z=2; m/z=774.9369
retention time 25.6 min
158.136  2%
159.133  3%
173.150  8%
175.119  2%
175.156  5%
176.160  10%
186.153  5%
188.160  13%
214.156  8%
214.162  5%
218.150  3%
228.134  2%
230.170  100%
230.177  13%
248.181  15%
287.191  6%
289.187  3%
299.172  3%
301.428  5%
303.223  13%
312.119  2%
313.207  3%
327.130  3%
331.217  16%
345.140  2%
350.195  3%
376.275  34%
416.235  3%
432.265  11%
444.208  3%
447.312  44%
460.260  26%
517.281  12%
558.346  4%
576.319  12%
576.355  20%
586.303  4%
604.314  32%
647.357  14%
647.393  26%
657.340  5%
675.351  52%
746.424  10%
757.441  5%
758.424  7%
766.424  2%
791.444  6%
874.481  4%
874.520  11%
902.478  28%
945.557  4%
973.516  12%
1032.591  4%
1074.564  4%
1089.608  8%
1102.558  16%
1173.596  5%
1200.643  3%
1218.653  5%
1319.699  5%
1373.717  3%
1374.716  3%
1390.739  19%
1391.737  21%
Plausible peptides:
  (+229.16)-TEGSAVQAEAK(+229.16)	99%
Calculated mass: 1547.8561 Da
Intensity explained: 74%
Protein match: Arf-GAP with GTPase, ANK repeat and PH domain-containing protein 2 (Agap2, Q3UHD9)
Residues whose order the peaks leave open: V6-Q7
Identified fragments:
  230.170 cleaved tag
  675.351 b5
  447.312 y2
  376.275 y1
  604.314 b4
  902.478 b7
  647.393 y4
  460.260 b2
  576.355 y3
  1102.558 b9
  331.217 b1
  647.357 a5
  303.223 a1
  973.516 b8
  517.281 b3
  576.319 a4
  432.265 a2
  874.520 y6
  1089.608 y9
  758.424 y5-NH3
  1173.596 b10
  657.340 b5-H2O
  1218.653 y10
  757.441 y5-H2O
  874.481 a7
  1032.591 y8
  558.346 y3-H2O
  1074.564 a9
  586.303 b4-H2O
  945.557 y7
  299.172 internal-AVQ
  1200.643 y10-H2O
  345.140 internal-EGSA
  228.134 internal-VQ
  766.424 prec-NH3++

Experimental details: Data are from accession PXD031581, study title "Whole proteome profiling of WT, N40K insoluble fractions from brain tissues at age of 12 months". The sample analysed here came from Mus musculus. Conditions of this sample: run type: fraction series; material: hippocampus; time: 12 months of age; extract: RIPA-insoluble fraction (8 M urea, 2% SDS); tmt mix: wild type and N40K transgenic; fraction: 29. The protease here was trypsin. Which instrument and fragmentation? Q Exactive HF and HCD.